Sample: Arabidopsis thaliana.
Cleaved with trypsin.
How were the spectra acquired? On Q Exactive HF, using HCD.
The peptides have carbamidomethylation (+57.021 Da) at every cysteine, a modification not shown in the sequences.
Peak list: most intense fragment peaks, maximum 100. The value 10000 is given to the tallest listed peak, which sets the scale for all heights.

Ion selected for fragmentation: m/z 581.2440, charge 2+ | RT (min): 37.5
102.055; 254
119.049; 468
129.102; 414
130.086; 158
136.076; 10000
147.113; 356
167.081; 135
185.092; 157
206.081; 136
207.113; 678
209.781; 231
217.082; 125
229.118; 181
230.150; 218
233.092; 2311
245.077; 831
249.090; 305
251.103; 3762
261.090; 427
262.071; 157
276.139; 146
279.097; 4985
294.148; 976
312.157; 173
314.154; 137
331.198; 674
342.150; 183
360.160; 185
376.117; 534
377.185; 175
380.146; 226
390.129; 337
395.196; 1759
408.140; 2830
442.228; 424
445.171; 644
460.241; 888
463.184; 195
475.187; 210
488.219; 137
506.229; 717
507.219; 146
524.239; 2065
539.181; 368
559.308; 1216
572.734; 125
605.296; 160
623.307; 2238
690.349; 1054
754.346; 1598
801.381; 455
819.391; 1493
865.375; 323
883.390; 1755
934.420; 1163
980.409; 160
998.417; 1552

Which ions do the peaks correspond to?
147.113 is y1, 294.148 is y2, 395.196 is y3, 524.239 is y4, 623.307 is y5, 312.157 is y5 2+, 754.346 is y6, 883.390 is y7, 998.417 is y8, 279.097 is b2, 408.140 is b3, 539.181 is b4, 129.102 is y1-H2O, 130.086 is y1-NH3, 230.150 is y2-CH4SO, 276.139 is y2-H2O, 331.198 is y3-CH4SO, 377.185 is y3-H2O, 460.241 is y4-CH4SO, 506.229 is y4-H2O, 559.308 is y5-CH4SO, 605.296 is y5-H2O, 690.349 is y6-CH4SO, 819.391 is y7-CH4SO, 865.375 is y7-H2O, 934.420 is y8-CH4SO, 980.409 is y8-H2O, 261.090 is b2-H2O, 390.129 is b3-H2O, 251.103 is a2, 380.146 is a3, 572.734 is p-NH3 2+, 217.082 is internal-DE-CO, 229.118 is internal-VE, 245.077 is internal-DE, 249.090 is internal-TM[+15.9949], 342.150 is internal-EMV-H2O, 360.160 is internal-EMV, 376.117 is internal-DEM, 475.187 is internal-DEMV, 102.055 is imm. E, 136.076 is imm. Y

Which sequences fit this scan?
YDEMVETM[+15.9949]K, 99%

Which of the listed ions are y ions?
y1, y2, y3, y4, y5, y6, y7 and y8.

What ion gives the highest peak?
The ion imm. Y gives the peak at m/z 136.076; it corresponds to the immonium ion of tyrosine.

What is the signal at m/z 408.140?
The peak at m/z 408.140 is assigned to b3, which represents the first 3 residues (YDE), charge 1+.

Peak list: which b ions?
b2, b3 and b4.